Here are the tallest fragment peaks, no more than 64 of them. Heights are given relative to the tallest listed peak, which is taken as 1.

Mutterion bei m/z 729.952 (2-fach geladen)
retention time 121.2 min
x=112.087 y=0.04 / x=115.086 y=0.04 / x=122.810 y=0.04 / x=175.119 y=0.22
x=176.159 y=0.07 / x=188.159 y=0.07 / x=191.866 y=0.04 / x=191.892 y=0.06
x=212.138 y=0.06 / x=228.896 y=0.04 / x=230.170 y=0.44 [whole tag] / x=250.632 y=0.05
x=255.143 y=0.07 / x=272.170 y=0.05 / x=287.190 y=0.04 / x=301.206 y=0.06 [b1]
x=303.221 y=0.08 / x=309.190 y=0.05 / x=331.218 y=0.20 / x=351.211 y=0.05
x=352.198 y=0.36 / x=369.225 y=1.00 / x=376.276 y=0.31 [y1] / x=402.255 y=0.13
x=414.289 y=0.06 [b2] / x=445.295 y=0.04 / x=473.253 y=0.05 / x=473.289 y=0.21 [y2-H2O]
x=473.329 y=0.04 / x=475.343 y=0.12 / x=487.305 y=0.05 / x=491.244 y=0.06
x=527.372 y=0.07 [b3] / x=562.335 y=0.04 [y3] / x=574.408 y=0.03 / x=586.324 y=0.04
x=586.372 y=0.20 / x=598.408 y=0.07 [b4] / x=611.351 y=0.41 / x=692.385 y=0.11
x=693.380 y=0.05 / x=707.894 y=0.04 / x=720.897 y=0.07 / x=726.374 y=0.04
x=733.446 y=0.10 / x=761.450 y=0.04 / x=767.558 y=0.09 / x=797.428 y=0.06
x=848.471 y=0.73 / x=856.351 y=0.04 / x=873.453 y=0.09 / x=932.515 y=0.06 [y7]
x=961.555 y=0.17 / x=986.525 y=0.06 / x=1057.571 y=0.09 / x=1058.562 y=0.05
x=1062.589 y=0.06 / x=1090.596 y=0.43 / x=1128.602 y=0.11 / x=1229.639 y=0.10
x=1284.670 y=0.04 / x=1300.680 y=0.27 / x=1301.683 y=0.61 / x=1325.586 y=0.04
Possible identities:
#1 [TMT6plex]-ALLAIADADK[TMT6plex]	highly likely, 90%
Elemental formula: C60[13C]8H117N13[15N]2O19
Matched intensity: 15%
Observed mass: 1457.889 Da
Likely also present: [TMT6plex]-TAALFDIEPPR (2+), giving y1 175.119, y2 272.170, y3 369.225, b2 402.255, b4 586.372, y6 726.374, b6 848.471, b7 961.555, y8 986.525, b8 1090.596, y10 1128.602

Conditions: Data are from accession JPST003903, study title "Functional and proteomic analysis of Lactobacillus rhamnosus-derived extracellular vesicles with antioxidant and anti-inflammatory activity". In terms of species, the sample is from Lacticaseibacillus rhamnosus. The sample: strain: BS-Pro-8 (KCTC 15876BP); material: bacterial vesicles (extracellular vesicles and cell-derived vesicles, pooled); method: TMT 6-plex, nano-LC C18, Orbitrap Exploris 480; tmt channels: extracellular vesicles and cell-derived vesicles. Proteolytic enzyme: trypsin. Fragmentation: HCD.